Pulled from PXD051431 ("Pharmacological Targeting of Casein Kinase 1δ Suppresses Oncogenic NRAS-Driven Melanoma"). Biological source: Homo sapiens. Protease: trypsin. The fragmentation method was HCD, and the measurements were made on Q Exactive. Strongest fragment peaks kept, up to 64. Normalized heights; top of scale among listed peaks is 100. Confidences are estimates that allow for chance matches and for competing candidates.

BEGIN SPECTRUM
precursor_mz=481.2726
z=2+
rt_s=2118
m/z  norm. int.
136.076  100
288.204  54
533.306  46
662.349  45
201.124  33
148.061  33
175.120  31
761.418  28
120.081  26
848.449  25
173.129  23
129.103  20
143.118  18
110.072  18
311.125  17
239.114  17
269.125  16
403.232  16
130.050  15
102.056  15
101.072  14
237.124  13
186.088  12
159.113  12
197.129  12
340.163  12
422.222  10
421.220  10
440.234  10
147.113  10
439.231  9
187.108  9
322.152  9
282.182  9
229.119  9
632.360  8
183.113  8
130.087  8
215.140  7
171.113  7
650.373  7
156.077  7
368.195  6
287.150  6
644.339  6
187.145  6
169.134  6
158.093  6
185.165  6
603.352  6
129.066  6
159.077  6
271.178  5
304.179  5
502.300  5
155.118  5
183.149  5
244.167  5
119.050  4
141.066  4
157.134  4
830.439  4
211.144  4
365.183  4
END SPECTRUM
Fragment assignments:
102.056 → immonium E
158.093 → y1-NH3
173.129 → a2
175.120 → y1
183.113 → b2-H2O
201.124 → b2
271.178 → y2-NH3
282.182 → b3-H2O
288.204 → y2
533.306 → y5
644.339 → y6-H2O
662.349 → y6
761.418 → y7
830.439 → y8-H2O
848.449 → y8
Candidate: LSVEGSTLR
Reliability: near certain, 99%
Formula: C40H72N12O15; Calculated mass: 960.5240 Da; Error: +6.9 ppm; From protein: Unconventional myosin-Ic (MYO1C, O00159); Specificity: one end was not made by the enzyme